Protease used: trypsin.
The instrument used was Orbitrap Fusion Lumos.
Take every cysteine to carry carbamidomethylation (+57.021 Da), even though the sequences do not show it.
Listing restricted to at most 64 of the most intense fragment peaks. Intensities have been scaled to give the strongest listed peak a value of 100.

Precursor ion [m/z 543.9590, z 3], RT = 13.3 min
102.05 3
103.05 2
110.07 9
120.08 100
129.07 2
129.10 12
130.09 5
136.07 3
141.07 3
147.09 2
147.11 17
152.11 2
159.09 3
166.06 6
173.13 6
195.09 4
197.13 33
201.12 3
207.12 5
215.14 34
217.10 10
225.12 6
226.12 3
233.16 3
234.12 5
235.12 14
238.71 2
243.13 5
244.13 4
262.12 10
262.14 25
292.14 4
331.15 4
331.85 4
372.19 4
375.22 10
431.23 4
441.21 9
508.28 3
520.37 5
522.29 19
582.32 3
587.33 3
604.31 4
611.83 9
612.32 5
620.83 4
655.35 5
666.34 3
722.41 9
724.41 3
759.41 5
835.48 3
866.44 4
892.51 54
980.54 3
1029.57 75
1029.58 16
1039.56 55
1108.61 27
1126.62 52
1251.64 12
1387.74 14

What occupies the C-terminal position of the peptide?
Lysine (K).

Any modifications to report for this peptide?
No, none.

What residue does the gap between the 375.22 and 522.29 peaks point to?
The difference is 147.07, which corresponds to phenylalanine (F), residue mass 147.07.

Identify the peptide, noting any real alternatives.
ELFNPHGISIFIDK
Certainty: 0.99

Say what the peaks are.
{"y(1)": 147.11, "y(2)": 262.14, "y(3)": 375.22, "y(4)": 522.29, "y(6)": 722.41, "y(8)": 892.51, "y(9)": 1029.57, "y(10)": 1126.62, "y(11) 2+": 620.83, "y(12)": 1387.74, "b(2)": 243.13, "y(1)-H2O": 129.10, "y(1)-NH3": 130.09, "y(2)-H2O": 244.13, "y(10)-H2O": 1108.61, "y(11)-H2O 2+": 611.83, "y(11)-NH3 2+": 612.32, "b(2)-H2O": 225.12, "b(3)-H2O": 372.19, "a(1)": 102.05, "a(2)": 215.14, "int. IS-CO": 173.13, "int. HG": 195.09, "int. IS": 201.12, "int. PH-CO": 207.12, "int. FN-CO": 234.12, "int. PH": 235.12, "int. FN": 262.12, "int. PHG": 292.14, "immonium H": 110.07, "immonium F": 120.08}

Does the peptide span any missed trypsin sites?
No.

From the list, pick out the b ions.
b2.

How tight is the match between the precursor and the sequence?
Against the calculated m/z of 543.9594, the error is -0.7 ppm.

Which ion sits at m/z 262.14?
The identity of the m/z 262.14 peak is y(2): the last 2 residues (DK), charge 1+.